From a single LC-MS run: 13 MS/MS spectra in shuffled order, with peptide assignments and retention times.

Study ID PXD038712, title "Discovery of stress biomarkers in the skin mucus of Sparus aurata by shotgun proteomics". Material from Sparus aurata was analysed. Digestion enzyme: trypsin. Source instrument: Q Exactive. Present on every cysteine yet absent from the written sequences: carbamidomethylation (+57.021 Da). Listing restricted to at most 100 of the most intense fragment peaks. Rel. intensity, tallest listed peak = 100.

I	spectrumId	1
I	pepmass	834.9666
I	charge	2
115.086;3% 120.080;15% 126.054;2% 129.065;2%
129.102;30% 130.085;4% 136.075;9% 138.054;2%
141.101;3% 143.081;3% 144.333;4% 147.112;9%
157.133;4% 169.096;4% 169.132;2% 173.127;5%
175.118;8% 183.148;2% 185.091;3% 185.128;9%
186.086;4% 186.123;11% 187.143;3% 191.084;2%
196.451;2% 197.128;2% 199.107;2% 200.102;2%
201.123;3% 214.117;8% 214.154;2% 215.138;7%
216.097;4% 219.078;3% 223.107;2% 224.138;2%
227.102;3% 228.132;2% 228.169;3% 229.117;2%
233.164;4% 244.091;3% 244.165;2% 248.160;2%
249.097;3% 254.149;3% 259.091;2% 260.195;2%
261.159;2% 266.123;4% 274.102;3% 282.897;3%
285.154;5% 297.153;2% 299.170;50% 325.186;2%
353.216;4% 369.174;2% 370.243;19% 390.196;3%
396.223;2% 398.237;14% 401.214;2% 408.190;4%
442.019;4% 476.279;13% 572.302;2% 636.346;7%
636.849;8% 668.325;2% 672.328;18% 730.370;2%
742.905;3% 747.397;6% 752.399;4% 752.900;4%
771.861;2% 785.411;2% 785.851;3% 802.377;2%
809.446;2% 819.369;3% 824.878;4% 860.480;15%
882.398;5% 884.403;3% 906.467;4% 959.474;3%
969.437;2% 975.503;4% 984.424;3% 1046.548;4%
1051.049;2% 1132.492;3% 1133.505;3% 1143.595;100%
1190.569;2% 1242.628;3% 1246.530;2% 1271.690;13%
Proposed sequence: IANVKPADLGVDLTSR
Estimated confidence: 99%
Identified fragments:
int. PA-CO 141.101
a2 157.133
int. PA 169.096
y1 175.118
b2 185.128
int. AN 186.086
int. NV-CO 186.123
int. LT-CO 187.143
int. LT-H2O 197.128
int. DL-CO 201.123
int. NV 214.117
int. LT 215.138
int. VK 228.169
int. DL 229.117
int. ANV 285.154
b3 299.170
a4 370.243
b8-H2O^2 396.223
b4 398.237
y4 476.279
y11^2 572.302
y12^2 636.346
y12^2 M+1 636.849
y7-NH3 730.370
y14^2 742.905
y7 747.397
b8 809.446
y8 860.480
y9 975.503
y10 1046.548
y11 1143.595
y12 1271.690
tR = 84.2 min

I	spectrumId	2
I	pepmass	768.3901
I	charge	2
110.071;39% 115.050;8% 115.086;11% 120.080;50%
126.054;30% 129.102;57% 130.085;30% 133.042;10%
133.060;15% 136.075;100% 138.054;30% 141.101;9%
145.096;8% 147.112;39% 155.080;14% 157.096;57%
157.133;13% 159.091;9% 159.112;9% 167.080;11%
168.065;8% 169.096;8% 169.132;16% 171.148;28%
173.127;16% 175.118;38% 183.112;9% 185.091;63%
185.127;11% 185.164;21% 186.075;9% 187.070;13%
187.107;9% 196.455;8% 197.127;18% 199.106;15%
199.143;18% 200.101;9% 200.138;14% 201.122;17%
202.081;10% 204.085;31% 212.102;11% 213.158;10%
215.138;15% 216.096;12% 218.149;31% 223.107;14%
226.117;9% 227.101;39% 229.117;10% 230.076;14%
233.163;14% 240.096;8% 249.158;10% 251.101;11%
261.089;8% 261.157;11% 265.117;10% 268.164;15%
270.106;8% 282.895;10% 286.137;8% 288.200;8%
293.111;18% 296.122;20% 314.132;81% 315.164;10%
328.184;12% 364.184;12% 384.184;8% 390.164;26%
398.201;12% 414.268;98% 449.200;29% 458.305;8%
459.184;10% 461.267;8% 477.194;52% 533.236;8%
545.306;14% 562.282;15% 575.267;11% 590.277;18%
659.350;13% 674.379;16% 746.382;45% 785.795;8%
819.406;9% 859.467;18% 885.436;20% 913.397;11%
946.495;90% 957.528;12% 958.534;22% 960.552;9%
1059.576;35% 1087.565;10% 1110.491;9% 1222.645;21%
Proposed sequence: SPEYISLSNMPVAK
Estimated confidence: 99%
Identified fragments:
y1-H2O 129.102
y1-NH3 130.085
Y immonium 136.075
y1 147.112
a2 157.096
b2-H2O 167.080
int. PV-CO 169.132
b2 185.091
int. PV 197.127
int. PE-CO 199.106
y2-H2O 200.138
y2-NH3 201.122
int. SN 202.081
y2 218.149
int. PE 227.101
int. EY-CO 265.117
int. PVA 268.164
a3 286.137
int. EY 293.111
b3-H2O 296.122
b3 314.132
int. LSN 315.164
int. YIS 364.184
int. PEY 390.164
y4 414.268
a4 449.200
b4-H2O 459.184
b4 477.194
y5 545.306
a5 562.282
b5 590.277
y6 659.350
y7 746.382
y8 859.467
y9 946.495
y10 1059.576
y11 1222.645
tR = 96.1 min

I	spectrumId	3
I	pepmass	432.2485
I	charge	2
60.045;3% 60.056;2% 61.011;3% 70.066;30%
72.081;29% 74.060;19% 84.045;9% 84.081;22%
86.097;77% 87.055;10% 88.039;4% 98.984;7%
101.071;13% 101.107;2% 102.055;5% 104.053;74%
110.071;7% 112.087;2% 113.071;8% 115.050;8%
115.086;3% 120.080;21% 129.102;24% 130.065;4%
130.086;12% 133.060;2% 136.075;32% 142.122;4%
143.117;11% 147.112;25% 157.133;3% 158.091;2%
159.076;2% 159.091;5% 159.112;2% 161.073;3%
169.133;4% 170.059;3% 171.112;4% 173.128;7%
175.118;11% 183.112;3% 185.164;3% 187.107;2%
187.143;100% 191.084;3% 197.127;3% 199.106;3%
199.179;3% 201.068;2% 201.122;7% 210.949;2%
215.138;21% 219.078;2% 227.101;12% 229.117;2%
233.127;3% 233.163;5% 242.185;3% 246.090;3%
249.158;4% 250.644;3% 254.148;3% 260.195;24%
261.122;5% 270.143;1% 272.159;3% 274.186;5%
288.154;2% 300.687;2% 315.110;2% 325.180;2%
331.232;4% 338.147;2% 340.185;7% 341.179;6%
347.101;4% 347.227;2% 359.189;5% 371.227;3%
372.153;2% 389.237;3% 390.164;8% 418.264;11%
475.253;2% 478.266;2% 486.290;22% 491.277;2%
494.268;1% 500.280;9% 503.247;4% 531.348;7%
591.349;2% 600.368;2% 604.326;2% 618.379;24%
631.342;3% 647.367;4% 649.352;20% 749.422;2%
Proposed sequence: TLYPELK
Estimated confidence: 99%
Identified fragments:
P immonium 70.066
a1 74.060
E-H2O immonium 84.045
K-NH3 immonium 84.081
L/I immonium 86.097
K immonium 101.107
E immonium 102.055
y1-H2O 129.102
y1-NH3 130.086
Y immonium 136.075
y1 147.112
a2 187.143
b2-H2O 197.127
int. PE-CO 199.106
b2 215.138
int. PE 227.101
int. YP-CO 233.127
y2-H2O 242.185
y2 260.195
int. YP 261.122
y5^2 325.180
int. PEL 340.185
y3-H2O 371.227
int. YPE-H2O 372.153
y3 389.237
int. YPE 390.164
b4 475.253
y4 486.290
int. LYPE 503.247
y5-H2O 631.342
y5 649.352
tR = 54.6 min

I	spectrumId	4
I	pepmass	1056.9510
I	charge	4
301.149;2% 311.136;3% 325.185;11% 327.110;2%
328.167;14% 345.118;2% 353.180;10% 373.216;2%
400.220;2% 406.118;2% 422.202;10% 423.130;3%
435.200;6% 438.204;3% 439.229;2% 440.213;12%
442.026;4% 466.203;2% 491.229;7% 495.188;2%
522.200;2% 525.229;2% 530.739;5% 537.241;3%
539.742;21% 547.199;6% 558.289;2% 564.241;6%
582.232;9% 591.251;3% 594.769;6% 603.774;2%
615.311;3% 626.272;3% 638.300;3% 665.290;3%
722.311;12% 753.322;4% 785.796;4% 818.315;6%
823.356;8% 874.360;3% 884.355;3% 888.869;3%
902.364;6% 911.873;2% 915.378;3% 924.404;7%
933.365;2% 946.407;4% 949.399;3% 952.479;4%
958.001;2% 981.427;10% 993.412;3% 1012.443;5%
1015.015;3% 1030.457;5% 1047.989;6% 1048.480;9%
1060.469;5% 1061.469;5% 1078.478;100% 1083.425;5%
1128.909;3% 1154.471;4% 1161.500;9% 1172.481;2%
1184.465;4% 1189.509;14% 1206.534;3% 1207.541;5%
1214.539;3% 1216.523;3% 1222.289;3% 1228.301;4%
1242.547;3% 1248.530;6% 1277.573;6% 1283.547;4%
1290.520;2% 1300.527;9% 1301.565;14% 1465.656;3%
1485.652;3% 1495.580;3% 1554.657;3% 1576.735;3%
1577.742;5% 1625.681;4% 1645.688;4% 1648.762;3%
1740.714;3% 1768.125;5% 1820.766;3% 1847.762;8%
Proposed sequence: (-17.03)-QGALSCSGGTKPSSPSCMAPMVYFDCSTAQPGTTGTECQK
Estimated confidence: 99%
Identified fragments:
int. TAQ 301.149
int. YF 311.136
a4 325.185
int. PMV 328.167
b4 353.180
int. KPSS 400.220
b5-H2O 422.202
int. FDC 423.130
y3 435.200
b5 440.213
int. PMVY 491.229
int. VYFD 525.229
y10-H2O^2 530.739
y10^2 539.742
int. PSCMA 547.199
y4 564.241
b6-H2O 582.232
y11-H2O^2 594.769
y11^2 603.774
int. PMVYF 638.300
y5 665.290
y6 722.311
int. PMVYFD 753.322
y7 823.356
b10-H2O 884.355
b18^2 888.869
b10 902.364
b19-H2O^2 915.378
y8 924.404
y9 981.427
b11-H2O 1012.443
b11 1030.457
y10-H2O 1060.469
y10-H2O M+1 1061.469
y10 1078.478
y21^2 1189.509
y11 1206.534
b13 1214.539
y12 1277.573
b14 1301.565
y14 1465.656
b16 1485.652
y15 1625.681
b17 1645.688
y16 1740.714
b19 1847.762
tR = 122.5 min

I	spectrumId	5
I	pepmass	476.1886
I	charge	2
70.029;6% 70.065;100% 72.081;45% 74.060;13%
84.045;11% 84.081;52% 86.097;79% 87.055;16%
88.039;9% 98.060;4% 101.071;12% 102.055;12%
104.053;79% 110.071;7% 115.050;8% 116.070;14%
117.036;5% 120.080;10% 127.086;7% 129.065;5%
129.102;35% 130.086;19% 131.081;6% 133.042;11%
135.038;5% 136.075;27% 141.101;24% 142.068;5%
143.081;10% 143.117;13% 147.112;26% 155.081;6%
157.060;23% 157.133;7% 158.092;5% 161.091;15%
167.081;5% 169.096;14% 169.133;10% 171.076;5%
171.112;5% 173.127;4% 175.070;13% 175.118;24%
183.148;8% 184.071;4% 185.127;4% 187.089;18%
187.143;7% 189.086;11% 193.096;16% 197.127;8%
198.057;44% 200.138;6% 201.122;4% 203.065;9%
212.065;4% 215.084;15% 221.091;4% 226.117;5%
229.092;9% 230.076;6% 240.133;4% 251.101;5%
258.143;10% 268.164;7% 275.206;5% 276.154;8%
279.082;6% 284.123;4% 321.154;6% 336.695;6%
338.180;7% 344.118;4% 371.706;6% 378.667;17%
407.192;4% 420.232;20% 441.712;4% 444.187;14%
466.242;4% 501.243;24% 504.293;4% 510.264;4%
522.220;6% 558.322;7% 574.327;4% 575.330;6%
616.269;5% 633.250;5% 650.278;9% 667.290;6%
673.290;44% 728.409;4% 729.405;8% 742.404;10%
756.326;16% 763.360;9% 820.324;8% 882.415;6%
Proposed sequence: MM(+15.99)GDYYR
Estimated confidence: 90%
Could also be: M(+15.99)MGDYYR (confidence 10%)
Same sequence; the site is what is uncertain.
Identified fragments (first sequence):
D immonium 88.039
M immonium 104.053
Y immonium 136.075
y1-NH3 158.092
y1 175.118
b2-CH4SO 215.084
b2 279.082
y2-NH3 321.154
y2 338.180
precursor-CH4SO^2 444.187
y3 501.243
y4 616.269
y5 673.290
y6-CH4SO 756.326
y6 820.324
tR = 26.8 min

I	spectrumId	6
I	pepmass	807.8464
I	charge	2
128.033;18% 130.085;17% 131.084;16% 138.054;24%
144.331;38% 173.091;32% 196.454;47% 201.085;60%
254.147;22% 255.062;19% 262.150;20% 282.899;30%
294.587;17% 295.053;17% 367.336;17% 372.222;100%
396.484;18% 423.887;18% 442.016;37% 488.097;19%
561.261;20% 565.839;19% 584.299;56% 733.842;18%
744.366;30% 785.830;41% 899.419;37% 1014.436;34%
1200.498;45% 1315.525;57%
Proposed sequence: EAVDGEDNSNPDPQK
Estimated confidence: 99%
Identified fragments:
y1-NH3 130.085
a2 173.091
b2 201.085
y3 372.222
y5 584.299
y8 899.419
y9 1014.436
y11 1200.498
y12 1315.525
tR = 20.9 min

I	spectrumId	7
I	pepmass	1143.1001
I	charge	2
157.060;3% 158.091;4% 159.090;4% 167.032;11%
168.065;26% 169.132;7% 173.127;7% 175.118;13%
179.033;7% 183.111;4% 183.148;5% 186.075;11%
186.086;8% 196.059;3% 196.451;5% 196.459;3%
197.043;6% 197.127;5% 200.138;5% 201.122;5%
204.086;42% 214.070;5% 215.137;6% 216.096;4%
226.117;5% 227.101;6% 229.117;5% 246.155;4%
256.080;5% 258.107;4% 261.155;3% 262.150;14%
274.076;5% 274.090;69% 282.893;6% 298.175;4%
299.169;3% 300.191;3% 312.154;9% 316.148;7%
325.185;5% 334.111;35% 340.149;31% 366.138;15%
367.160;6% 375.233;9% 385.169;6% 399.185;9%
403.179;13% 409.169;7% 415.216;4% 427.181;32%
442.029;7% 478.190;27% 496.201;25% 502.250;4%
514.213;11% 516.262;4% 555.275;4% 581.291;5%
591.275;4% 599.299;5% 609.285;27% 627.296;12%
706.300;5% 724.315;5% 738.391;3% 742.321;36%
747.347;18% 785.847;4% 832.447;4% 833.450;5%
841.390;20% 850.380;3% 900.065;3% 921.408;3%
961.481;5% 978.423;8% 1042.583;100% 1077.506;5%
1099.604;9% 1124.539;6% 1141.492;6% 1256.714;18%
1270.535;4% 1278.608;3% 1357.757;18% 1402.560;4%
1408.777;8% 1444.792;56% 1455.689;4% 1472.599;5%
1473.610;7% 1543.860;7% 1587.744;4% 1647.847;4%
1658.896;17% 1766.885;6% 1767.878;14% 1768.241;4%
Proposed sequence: (-17.03)-QDLSSLDVSTLTPLSQEIISR
Estimated confidence: 99%
Identified fragments:
y1-NH3 158.091
int. LS-CO 173.127
y1 175.118
int. LS-H2O 183.111
int. TL-H2O 197.127
int. LS 201.122
int. TL 215.137
int. SQ 216.096
int. DL 229.117
int. QE 258.107
y2 262.150
int. PLS 298.175
a3 312.154
int. DLS 316.148
b3 340.149
y3 375.233
a4 399.185
int. DLSS 403.179
b4-H2O 409.169
int. SLDV 415.216
b4 427.181
b5-H2O 496.201
b5 514.213
int. PLSQE 555.275
a6 599.299
b6-H2O 609.285
b6 627.296
b7-H2O 724.315
b7 742.321
y7 832.447
b8 841.390
y9 1042.583
b11-H2O 1124.539
y11 1256.714
y12 1357.757
y13 1444.792
y14 1543.860
y15 1658.896
tR = 149.5 min

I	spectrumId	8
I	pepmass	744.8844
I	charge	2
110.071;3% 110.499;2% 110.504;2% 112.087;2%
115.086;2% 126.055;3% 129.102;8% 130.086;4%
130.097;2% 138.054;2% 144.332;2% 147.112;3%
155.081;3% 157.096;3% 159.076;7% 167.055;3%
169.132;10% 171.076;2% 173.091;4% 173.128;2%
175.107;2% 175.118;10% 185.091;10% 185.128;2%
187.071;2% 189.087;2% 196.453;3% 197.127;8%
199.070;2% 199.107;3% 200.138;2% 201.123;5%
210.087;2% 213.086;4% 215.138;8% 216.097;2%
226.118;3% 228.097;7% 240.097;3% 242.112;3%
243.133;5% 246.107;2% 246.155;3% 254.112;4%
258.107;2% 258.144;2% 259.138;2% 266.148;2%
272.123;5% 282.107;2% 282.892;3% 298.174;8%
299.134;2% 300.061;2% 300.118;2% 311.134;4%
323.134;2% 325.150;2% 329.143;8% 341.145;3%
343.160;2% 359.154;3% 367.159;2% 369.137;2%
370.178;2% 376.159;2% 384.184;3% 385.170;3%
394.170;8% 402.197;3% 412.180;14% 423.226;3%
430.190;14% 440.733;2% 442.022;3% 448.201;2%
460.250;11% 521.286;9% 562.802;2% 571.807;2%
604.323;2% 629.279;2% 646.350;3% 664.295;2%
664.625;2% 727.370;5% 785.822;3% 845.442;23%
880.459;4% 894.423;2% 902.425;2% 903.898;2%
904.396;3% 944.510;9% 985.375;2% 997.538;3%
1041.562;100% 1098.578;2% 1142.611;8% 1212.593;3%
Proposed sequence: ASSTTPVTPSSNLAR
Estimated confidence: 99%
Identified fragments:
R-NH3 immonium 112.087
int. PS-CO 157.096
b2 159.076
int. PV-CO 169.132
int. ST-H2O 171.076
int. VT-CO 173.128
y1 175.118
int. PS 185.091
int. LA 185.128
int. ST 189.087
int. PV 197.127
int. TP 199.107
int. VT 201.123
b3-H2O 228.097
b3 246.107
y2 246.155
int. PSS-H2O 254.112
int. PSS 272.123
int. TPV 298.174
b4-H2O 329.143
int. SSNL 402.197
y8^2 423.226
b5-H2O 430.190
b5 448.201
y10^2 521.286
y11-H2O^2 562.802
y11^2 571.807
y8 845.442
y9 944.510
y10 1041.562
y11 1142.611
tR = 35.0 min

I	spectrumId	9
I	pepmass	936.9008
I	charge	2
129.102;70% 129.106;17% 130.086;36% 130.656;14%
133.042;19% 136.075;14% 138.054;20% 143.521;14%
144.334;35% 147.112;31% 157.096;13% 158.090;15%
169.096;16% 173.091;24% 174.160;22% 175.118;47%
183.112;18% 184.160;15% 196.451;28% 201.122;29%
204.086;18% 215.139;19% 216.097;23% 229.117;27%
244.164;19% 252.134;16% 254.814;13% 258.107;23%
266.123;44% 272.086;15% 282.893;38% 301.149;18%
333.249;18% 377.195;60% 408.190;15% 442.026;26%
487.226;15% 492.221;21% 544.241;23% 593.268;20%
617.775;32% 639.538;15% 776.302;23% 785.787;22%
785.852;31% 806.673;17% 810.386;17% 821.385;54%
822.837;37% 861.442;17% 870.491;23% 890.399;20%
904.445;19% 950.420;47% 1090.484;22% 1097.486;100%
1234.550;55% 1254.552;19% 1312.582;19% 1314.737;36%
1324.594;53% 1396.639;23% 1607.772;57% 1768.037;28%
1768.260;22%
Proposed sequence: IDSCYHFEEVTDAMR
Estimated confidence: 99%
Identified fragments:
C(cam) immonium 133.042
Y immonium 136.075
y1-NH3 158.090
y1 175.118
a2 201.122
b2 229.117
y3 377.195
y4 492.221
y5 593.268
y10^2 617.775
b6 776.302
y7 821.385
y13^2 822.837
y8 950.420
y9 1097.486
y10 1234.550
tR = 91.4 min

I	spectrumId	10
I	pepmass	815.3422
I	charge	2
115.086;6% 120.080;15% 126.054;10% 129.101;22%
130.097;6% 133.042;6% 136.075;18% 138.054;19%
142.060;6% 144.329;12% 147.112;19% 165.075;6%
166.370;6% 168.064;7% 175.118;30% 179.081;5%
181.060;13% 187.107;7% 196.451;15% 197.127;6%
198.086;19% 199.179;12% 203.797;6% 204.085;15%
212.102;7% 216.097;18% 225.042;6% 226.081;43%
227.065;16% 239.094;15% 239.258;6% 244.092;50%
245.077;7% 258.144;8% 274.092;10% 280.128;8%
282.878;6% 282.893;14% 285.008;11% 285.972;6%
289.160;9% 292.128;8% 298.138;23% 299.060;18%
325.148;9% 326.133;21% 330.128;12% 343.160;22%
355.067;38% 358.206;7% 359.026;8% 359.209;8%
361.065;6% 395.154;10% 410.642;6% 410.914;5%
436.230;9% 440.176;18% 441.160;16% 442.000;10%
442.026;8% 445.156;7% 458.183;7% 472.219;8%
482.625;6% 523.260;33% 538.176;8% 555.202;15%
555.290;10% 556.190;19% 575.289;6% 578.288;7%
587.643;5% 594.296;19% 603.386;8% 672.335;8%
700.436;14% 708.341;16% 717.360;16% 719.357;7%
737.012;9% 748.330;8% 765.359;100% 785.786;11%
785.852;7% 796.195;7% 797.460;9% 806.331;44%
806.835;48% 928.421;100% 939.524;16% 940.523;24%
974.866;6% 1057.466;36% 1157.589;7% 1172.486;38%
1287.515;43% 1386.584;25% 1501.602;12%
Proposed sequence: QDVDDEYGNASFNR
Estimated confidence: 99%
Identified fragments:
F immonium 120.080
Y immonium 136.075
y1 175.118
a2 216.097
b2-H2O 226.081
b2-NH3 227.065
b2 244.092
int. DE 245.077
y2 289.160
b3-H2O 325.148
b3-NH3 326.133
int. DVD 330.128
b3 343.160
y3 436.230
b4-H2O 440.176
b4-NH3 441.160
int. DVDD 445.156
b4 458.183
y4 523.260
b5-H2O 555.202
b5-NH3 556.190
y5 594.296
y6 708.341
y7-NH3 748.330
y7 765.359
precursor-H2O^2 806.331
precursor-H2O^2 M+1 806.835
y8 928.421
y9 1057.466
y10 1172.486
y11 1287.515
y12 1386.584
y13 1501.602
tR = 52.4 min

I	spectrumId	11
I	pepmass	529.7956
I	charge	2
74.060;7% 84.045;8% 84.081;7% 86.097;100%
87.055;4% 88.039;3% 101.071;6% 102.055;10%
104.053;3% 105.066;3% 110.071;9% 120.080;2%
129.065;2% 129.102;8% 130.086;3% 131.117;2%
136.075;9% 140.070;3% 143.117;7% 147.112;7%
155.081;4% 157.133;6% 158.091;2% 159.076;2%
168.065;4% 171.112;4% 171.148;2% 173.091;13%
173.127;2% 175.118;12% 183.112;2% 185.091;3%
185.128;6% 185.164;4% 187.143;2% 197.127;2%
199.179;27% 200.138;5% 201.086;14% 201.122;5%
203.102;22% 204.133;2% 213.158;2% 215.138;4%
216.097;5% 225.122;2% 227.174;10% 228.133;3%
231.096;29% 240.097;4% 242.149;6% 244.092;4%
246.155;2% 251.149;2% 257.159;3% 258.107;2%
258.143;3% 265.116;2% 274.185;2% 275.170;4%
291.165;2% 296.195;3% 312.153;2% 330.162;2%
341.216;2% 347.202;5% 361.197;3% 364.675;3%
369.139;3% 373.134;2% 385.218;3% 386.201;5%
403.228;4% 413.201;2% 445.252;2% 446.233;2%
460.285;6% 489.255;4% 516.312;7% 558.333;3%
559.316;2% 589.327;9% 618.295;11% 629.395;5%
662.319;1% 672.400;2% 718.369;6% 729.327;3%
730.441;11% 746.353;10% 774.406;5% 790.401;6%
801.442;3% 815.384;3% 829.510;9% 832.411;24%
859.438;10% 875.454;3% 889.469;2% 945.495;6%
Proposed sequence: ILNEEITAR
Estimated confidence: 99%
Identified fragments:
T immonium 74.060
E-H2O immonium 84.045
L/I immonium 86.097
N immonium 87.055
E immonium 102.055
y1-NH3 158.091
y1 175.118
a2 199.179
b2 227.174
y2 246.155
b3 341.216
y3 347.202
int. NEE 373.134
y4 460.285
y5 589.327
y6 718.369
y7-NH3 815.384
y7 832.411
y8 945.495
Likely co-fragmented peptide: TEVTILQQK, charge 2, m/z 530.31; its peaks: y1 147.112, b2 231.096, y2 275.170, b3 330.162, y3 403.228, y4 516.312, y5 629.395, y6 730.441, y7 829.510
tR = 44.1 min

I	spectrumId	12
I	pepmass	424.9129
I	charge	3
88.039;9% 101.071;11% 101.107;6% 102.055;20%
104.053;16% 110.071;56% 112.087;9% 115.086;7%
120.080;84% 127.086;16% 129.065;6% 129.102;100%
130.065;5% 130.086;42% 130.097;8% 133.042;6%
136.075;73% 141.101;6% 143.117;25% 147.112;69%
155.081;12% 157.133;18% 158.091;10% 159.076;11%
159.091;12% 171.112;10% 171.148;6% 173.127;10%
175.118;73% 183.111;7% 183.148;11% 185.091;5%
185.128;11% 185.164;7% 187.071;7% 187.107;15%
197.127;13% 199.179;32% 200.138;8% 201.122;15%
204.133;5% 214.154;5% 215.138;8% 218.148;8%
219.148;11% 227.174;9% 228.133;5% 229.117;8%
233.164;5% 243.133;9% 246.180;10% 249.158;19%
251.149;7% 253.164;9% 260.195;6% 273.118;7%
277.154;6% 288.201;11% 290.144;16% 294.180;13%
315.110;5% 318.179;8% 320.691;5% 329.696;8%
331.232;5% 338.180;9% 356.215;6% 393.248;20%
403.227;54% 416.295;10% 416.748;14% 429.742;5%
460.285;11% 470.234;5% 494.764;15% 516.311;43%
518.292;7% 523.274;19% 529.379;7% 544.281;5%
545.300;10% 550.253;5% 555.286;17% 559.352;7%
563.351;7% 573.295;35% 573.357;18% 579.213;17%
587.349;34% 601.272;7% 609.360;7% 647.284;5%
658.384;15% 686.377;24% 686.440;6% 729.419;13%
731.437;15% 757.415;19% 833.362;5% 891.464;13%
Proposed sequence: LRESSLALLDR
Estimated confidence: 99%
Identified fragments:
D immonium 88.039
E immonium 102.055
R-NH3 immonium 112.087
b2-NH3^2 127.086
y1-NH3 158.091
y1 175.118
b2-NH3 253.164
y2-NH3 273.118
y2 290.144
y5^2 294.180
y3 403.227
y4 516.311
a5 545.300
b5-H2O 555.286
b5 573.295
y5 587.349
a6 658.384
b6 686.377
a7 729.419
b7 757.415
tR = 71.5 min

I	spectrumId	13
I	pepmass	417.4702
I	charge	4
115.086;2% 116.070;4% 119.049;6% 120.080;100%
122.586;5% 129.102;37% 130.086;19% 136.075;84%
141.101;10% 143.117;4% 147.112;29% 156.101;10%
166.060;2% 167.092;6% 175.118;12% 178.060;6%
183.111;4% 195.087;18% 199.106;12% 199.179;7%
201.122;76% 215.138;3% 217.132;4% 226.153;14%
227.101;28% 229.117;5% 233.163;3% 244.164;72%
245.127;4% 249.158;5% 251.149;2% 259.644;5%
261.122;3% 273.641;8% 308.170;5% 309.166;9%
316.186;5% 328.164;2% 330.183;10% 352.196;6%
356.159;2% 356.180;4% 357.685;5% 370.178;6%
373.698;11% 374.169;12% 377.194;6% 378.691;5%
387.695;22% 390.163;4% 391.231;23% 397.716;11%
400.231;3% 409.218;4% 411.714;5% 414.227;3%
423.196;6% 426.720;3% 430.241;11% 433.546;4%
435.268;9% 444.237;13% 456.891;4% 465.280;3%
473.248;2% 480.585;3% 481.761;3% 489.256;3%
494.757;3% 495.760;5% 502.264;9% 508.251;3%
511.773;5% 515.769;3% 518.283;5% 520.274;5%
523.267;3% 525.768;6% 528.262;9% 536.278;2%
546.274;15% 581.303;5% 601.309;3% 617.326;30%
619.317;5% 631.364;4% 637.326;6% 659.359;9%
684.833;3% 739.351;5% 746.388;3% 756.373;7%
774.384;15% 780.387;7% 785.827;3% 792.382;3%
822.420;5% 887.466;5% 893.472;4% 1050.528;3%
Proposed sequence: DIGHITHLYPEFPK
Estimated confidence: 99%
Identified fragments:
F immonium 120.080
y2^2 122.586
y1-H2O 129.102
y1-NH3 130.086
Y immonium 136.075
y1 147.112
int. GH-CO 167.092
int. GH 195.087
int. PE-CO 199.106
a2 201.122
int. IT 215.138
int. FP-CO 217.132
y2-H2O 226.153
int. PE 227.101
b2 229.117
y2 244.164
int. FP 245.127
int. HI 251.149
int. YP 261.122
int. IGH 308.170
y5^2 309.166
int. HIT 352.196
int. PEF-H2O 356.159
int. PEF 374.169
b7-H2O^2 378.691
b7^2 387.695
int. YPE 390.163
y3 391.231
int. GHIT 409.218
b4 423.196
b8^2 444.237
int. ITHL 465.280
int. HITH 489.256
y4-H2O 502.264
y8^2 515.769
y4 520.274
b9^2 525.768
b5 536.278
y5 617.326
b6-H2O 619.317
b6 637.326
a7 746.388
b7-H2O 756.373
b7 774.384
y6 780.387
b8 887.466
y7 893.472
b9 1050.528
tR = 107.0 min